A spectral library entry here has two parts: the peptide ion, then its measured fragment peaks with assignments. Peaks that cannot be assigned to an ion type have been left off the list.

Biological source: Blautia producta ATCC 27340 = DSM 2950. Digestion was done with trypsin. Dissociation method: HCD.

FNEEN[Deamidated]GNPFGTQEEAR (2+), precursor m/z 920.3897
120.0801;22 "immonium F" | 175.1180;8 "y1" | 241.0794;7 "int EE-H2O" | 244.0907;6 "int NE" | 245.0912;6 "b2-NH3"
246.1543;10 "y2" | 259.0901;10 "int EE" | 262.1169;22 "b2" | 287.0972;4 "int N[Deamidated]GN" | 373.1334;5 "int NEE"
374.1317;6 "b3-NH3" | 375.1963;6 "y3" | 391.1583;13 "b3" | 503.1713;4 "b4-NH3" | 504.2389;7 "y4"
517.7444;7 "y9++" | 520.2006;5 "b4" | 632.2958;10 "y5" | 733.3447;10 "y6" | 789.2590;5 "b7-NH3"
790.3647;38 "y7" | 806.2888;4 "b7" | 937.4316;9 "y8" | 1016.4760;5 "y9-H2O" | 1034.4835;100 "y9"
1148.5254;14 "y10" | 1205.5472;15 "y11" | 1303.5526;4 "y12-NH3" | 1320.5724;31 "y12" | 1449.6119;10 "y13"
P(correct): 99%

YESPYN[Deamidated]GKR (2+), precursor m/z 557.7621
102.0546;3 "immonium E" | 136.0748;92 "immonium Y" | 157.0964;13 "int SP-CO" | 175.1179;18 "y1" | 185.0913;9 "int SP"
199.0693;4 "int ES-H2O" | 217.0792;3 "int ES" | 233.1282;6 "int PY-CO" | 261.1207;4 "int PY" | 265.1165;86 "a2"
293.1113;55 "b2" | 319.6655;4 "y5++" | 360.2326;47 "y3" | 362.1302;4 "b3-H2O" | 368.1907;24 "y6++"
376.1469;3 "int PYN[Deamidated]" | 380.1425;9 "b3" | 402.7021;15 "y7-H2O++" | 411.7063;34 "y7++" | 457.2483;4 "y4-H2O"
458.2310;3 "y4-NH3" | 467.2200;5 "y8-H2O++" | 475.2599;40 "y4" | 548.7496;3 "prec-H2O++" | 638.3199;26 "y5"
735.3726;73 "y6" | 804.3911;9 "y7-H2O" | 822.4049;100 "y7" | 933.4409;6 "y8-H2O" | 951.4417;16 "y8"
P(correct): 99%

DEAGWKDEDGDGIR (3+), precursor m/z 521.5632
102.0551;48 "immonium E" | 159.0908;30 "immonium W" | 175.1177;19 "y1" | 217.0810;100 "a2" | 245.0761;68 "b2"
345.2231;43 "y3" | 502.7343;30 "y9++" | 517.2725;31 "y5" | 624.2785;12 "y11++" | 632.2984;20 "y6"
659.8018;46 "y12++" | 761.3352;18 "y7" | 876.3676;67 "y8" | 1004.4539;21 "y9"
P(correct): 99%

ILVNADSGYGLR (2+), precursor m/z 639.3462
136.0753;6 "immonium Y" | 158.0920;3 "y1-NH3" | 175.1185;10 "y1" | 185.1642;9 "int LV-CO" | 186.0868;4 "int NA"
186.1229;4 "int VN-CO" | 199.1800;70 "a2" | 213.1592;5 "int LV" | 214.1179;11 "int VN" | 227.1747;71 "b2"
326.2416;3 "b3" | 327.2018;4 "int LVN" | 345.2218;5 "y3" | 440.2880;3 "b4" | 508.2863;3 "y4"
565.3078;13 "y5" | 652.3392;51 "y6" | 767.3665;40 "y7" | 820.3934;3 "y8-H2O" | 838.4030;42 "y8"
935.4168;10 "y9-NH3" | 952.4448;100 "y9" | 1033.5013;3 "y10-H2O" | 1034.4847;10 "y10-NH3" | 1051.5137;81 "y10"
1164.6014;11 "y11"
P(correct): 99%

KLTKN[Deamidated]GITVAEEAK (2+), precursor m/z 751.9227
129.1017;87 "y1-H2O" | 147.1117;22 "y1" | 201.1222;12 "y2-NH3" | 218.1482;35 "y2" | 230.1483;23 "int TK"
242.1855;19 "b2" | 343.2320;21 "b3" | 471.3256;38 "b4" | 547.2669;20 "y5" | 568.3394;20 "b5-H2O"
580.8100;13 "y11++" | 586.3503;23 "b5" | 631.3328;13 "y12++" | 631.8317;14 "y12++ M+1" | 643.3527;17 "b12++"
687.8791;14 "y13++" | 742.9105;37 "prec-H2O++" | 747.3821;13 "y7" | 917.4848;56 "y9" | 1032.5170;100 "y10"
1160.6006;23 "y11" | 1261.6547;26 "y12" | 1285.6753;15 "b12"
P(correct): 99%